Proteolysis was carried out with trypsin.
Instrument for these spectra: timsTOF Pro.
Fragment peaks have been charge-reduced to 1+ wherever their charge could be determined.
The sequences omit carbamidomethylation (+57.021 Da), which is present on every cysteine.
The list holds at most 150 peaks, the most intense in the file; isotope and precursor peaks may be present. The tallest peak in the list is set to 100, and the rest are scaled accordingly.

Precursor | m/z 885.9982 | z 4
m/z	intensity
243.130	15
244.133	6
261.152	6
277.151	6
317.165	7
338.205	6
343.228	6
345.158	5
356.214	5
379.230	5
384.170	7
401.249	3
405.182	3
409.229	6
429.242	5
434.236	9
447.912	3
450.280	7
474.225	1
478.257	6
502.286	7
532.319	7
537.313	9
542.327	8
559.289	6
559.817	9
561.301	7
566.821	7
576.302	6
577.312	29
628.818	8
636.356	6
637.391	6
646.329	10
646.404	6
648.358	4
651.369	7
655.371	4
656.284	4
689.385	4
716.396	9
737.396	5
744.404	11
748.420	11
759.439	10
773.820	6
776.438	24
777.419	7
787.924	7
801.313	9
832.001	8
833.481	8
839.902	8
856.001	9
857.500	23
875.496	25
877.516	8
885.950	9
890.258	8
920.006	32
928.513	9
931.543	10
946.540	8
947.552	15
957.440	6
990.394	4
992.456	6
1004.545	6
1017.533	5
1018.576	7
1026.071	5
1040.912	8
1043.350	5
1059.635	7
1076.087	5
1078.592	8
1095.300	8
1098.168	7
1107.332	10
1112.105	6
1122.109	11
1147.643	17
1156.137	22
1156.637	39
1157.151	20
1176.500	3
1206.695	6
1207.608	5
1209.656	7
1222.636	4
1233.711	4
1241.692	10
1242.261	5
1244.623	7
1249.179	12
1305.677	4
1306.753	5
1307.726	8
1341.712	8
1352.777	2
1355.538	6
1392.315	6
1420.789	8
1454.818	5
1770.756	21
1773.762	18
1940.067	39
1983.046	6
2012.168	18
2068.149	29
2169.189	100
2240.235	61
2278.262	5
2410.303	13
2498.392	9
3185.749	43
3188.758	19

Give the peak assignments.
243.130: b2
244.133: b2 isotope
338.205: b3-H2O
356.214: b3
409.229: y7++
502.286: y4
537.313: y9++
637.391: b6
716.396: y6
920.006: y16++
928.513: y8-NH3
931.543: b8
1026.071: y19-NH3++
1076.087: y20-H2O++
1112.105: y21-NH3++
1147.643: y22-NH3++
1156.137: y22++
1156.637: y22++ isotope
1249.179: y24++
1420.789: y12
1940.067: y17
2068.149: y19
2169.189: y20
2240.235: y21
2410.303: y23
3185.749: y30

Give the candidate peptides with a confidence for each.
ELIPLAFFISVAATGATSFALYALKKTDVVIDR 98%

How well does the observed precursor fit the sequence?
The theoretical value, m/z 885.9984, yields a relative error of -0.2 ppm.